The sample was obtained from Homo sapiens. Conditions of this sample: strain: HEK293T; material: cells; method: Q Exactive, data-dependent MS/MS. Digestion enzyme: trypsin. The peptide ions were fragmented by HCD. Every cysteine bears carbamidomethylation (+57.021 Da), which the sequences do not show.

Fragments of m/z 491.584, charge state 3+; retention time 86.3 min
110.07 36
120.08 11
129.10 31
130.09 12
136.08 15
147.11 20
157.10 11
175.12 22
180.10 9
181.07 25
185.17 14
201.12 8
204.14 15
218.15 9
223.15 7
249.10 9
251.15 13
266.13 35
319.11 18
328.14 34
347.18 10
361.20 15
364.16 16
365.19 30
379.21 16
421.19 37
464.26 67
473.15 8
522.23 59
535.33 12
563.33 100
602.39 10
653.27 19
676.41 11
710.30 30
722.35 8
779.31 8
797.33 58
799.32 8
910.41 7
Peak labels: 147.11: y_1 +K; 204.14: y_2 +G; 364.16: y_3 +C; 421.19: y_4 +G; 522.23: y_5 +T; 653.27: y_6 +M; 710.30: y_7 +G; 797.33: y_8 +S; 910.41: y_9 +I; 266.13: b_2 +HQ; 365.19: b_3 +V; 464.26: b_4 +V; 563.33: b_5 +V; 676.41: b_6 +I; 129.10: y_1-18; 130.09: y_1-17; 779.31: y_8-18; 249.10: b_2-17; 347.18: b_3-18; 535.33: a_5; 201.12: int. IS; 110.07: imm(H)
Leading candidate: HQVVVISGMTGCGK (secure)
Molecular formula: C61H105N19O19S2
Calculated monoisotopic mass: 1471.7276 Da
Share of listed intensity explained: 71%
Backbone bonds with an ion: 12 of 13
From protein: Putative ATP-dependent RNA helicase DHX57 (DHX57, Q6P158)
Residues: 560-573
Organism: Homo sapiens